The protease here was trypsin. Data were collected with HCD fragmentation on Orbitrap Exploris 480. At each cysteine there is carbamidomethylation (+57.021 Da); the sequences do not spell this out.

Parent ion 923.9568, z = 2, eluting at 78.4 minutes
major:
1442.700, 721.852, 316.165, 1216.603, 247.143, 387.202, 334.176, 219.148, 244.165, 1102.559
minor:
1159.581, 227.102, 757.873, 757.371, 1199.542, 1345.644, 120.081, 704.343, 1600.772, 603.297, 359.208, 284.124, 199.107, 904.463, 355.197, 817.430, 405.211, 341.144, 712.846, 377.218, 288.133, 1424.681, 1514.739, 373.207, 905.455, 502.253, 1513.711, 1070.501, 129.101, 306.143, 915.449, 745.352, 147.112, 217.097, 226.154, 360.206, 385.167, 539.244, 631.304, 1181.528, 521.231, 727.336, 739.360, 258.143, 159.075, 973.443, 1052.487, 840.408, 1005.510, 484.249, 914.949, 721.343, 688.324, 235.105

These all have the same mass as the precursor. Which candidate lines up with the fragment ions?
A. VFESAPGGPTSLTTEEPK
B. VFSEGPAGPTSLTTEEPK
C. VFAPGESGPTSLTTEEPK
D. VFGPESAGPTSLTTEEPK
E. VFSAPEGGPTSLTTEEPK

E fits best.

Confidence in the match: very high
Assignments: 1442.700 y14 | 721.852 y14++ | 316.165 b3-H2O | 1216.603 y12 | 247.143 b2 | 387.202 b4-H2O | 334.176 b3 | 219.148 a2 | 244.165 y2 | 1102.559 y10 | 1159.581 y11 | 227.102 internal PE | 757.873 y15++ iso1 | 757.371 y15++ | 120.081 F immonium | 704.343 y6 | 1600.772 y16 | 603.297 y5 | 284.124 internal PEG | 199.107 internal PT | 904.463 y8 | 355.197 y3-H2O | 817.430 y7 | 405.211 b4 | 341.144 internal PEGG | 712.846 y14-H2O++ | 377.218 a4 | 288.133 internal FSA-H2O | 1424.681 y14-H2O | 373.207 y3 | 502.253 y4 | 129.101 y1-H2O | 306.143 internal FSA | 915.449 precursor-NH3++ | 745.352 b8 | 147.112 y1 | 217.097 internal FS-H2O | 226.154 y2-H2O | 539.244 internal PEGGPT | 631.304 b6 | 727.336 b8-H2O | 159.075 internal SA | 1005.510 y9 | 484.249 b5-H2O | 914.949 precursor-H2O++ | 688.324 b7 | 235.105 internal FS